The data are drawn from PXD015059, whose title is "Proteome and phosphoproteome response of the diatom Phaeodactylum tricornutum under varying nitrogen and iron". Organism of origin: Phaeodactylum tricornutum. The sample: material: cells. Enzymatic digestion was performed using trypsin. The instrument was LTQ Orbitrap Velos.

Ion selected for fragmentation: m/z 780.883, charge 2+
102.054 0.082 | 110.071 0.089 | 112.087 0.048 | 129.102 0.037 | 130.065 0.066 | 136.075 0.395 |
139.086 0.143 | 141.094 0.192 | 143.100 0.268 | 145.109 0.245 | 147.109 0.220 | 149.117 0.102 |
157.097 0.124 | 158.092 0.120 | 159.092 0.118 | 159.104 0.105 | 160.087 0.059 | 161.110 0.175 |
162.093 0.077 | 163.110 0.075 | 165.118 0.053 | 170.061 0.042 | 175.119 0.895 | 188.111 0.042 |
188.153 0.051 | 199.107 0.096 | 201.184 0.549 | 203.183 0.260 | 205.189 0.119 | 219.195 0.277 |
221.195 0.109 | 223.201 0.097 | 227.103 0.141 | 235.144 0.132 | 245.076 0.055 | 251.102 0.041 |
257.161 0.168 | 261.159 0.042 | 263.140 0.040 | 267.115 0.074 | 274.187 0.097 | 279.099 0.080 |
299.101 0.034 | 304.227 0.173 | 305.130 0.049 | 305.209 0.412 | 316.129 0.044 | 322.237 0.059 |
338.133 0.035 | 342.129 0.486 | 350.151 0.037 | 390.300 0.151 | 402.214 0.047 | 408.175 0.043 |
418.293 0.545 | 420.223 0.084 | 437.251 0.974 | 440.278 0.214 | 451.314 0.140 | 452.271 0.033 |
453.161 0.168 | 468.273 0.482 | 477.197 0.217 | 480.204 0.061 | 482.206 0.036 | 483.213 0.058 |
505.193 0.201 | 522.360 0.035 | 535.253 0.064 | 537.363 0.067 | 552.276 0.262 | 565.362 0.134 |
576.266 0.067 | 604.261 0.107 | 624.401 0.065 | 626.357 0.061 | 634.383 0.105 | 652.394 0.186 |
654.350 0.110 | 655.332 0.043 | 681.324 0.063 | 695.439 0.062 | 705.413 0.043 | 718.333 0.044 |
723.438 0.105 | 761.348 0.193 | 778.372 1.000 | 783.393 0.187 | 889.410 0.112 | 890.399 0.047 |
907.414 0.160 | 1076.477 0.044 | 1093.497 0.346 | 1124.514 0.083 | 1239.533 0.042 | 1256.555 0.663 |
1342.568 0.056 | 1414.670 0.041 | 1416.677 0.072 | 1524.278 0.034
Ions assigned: y1 = 175.119; y2 = 274.187; y3 = 437.251; y4 = 552.276; y5 = 681.324; y6 = 778.372; y7 = 907.414; y8 = 1093.497; b1 = 468.273; b2 = 654.350; b3 = 783.393; b6 = 1124.514; y1-NH3 = 158.092; y2-NH3 = 257.161; y3-NH3 = 420.223; y4-NH3 = 535.253; y6-NH3 = 761.348; y7-H2O = 889.410; y7-NH3 = 890.399; y8-NH3 = 1076.477; a1 = 440.278; a2 = 626.357; internal-EP-CO = 199.107; internal-EP = 227.103; internal-YV-CO = 235.144; internal-ED = 245.076; internal-DY-CO = 251.102; internal-YV = 263.140; internal-DY = 279.099; internal-WE = 316.129; internal-PED = 342.129; internal-PEDY = 505.193; internal-PEDYV = 604.261; E immonium = 102.054; R-NH3 immonium = 112.087; Y immonium = 136.075; W immonium = 159.092
Assignment: (+304.21)-YWEPEDYVR (secure, 99%)
Modified residues: an iTRAQ 8-plex tag on the N-terminus | Bonds covered: 8 of 8 | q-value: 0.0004 | Observed mass: 1559.751 Da | Residues the ladder does not order: none